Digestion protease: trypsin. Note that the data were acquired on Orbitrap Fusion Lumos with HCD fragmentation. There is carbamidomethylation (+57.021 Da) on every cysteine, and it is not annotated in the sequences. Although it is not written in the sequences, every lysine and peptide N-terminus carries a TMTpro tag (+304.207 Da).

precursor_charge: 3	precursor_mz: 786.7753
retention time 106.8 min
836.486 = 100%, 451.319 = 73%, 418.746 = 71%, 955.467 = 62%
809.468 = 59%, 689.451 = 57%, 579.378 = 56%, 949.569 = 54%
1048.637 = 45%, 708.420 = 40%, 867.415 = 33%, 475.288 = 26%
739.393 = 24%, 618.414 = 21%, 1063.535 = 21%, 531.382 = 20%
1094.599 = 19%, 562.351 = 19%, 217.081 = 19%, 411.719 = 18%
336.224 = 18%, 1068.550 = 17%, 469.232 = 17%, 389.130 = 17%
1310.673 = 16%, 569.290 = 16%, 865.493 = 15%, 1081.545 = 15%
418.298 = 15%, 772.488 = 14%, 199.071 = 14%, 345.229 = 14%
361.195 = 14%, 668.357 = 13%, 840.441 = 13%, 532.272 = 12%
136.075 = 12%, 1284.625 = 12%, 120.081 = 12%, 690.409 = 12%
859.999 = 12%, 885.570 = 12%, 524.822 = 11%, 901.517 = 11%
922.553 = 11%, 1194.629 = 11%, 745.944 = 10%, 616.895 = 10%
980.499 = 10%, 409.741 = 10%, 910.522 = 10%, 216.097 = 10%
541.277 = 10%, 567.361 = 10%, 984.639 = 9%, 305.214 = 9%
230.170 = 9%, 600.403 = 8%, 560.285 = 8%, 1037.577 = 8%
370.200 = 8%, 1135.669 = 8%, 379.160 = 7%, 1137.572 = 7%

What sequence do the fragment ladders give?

The uncharged mass of the precursor at m/z 786.7753 (3+) is 2357.304 Da.

Series: y; read from: C-terminus; start: water plus a proton (19.018):
y1 451.319: +432.301 = K(+304.21)
y2 579.378: +128.059 = Q
y3 708.420: +129.042 = E
y4 809.468: +101.048 = T
y5 922.553: +113.085 = L/I
y6 1037.577: +115.024 = D
y7 1094.599: +57.022 = G
y9 1310.673: +216.074 = a gap that could be D + T, or E + S
Mass difference, last y ion to MH+: 1047.64 = residues not identified by this step

The b ions, taken from the N-terminus, build up from a proton (1.007):
b1 418.298: +417.291 = L/I with the terminal +304.21
b2 531.382: +113.084 = L/I
b3 618.414: +87.032 = S
b4 689.451: +71.037 = A
b5 836.486: +147.035 = M(+15.99)
b6 949.569: +113.083 = L/I
b7 1048.637: +99.068 = V
b8 1135.669: +87.032 = S

Given the precursor mass, the b ion at 1135.669 and the y ion at 1094.599 break bonds that are 129.05 apart: E

LLSAM(+15.99)LVSEGDLTEQK matches; calculated mass 2357.301 Da. The ladders do not distinguish L from I.

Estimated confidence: secure
Fragment assignments: 199.071: internal SE-H2O, 217.081: internal SE, 305.214: cleaved tag, 389.130: internal SEGD, 418.298: b1, 451.319: y1, 531.382: b2, 562.351: y2-NH3, 579.378: y2, 600.403: b3-H2O, 618.414: b3, 689.451: b4, 690.409: y3-H2O, 708.420: y3, 772.488: b5-CH4SO, 809.468: y4, 836.486: b5, 885.570: b6-CH4SO, 922.553: y5, 949.569: b6, 984.639: b7-CH4SO, 1037.577: y6, 1048.637: b7, 1094.599: y7, 1135.669: b8, 1310.673: y9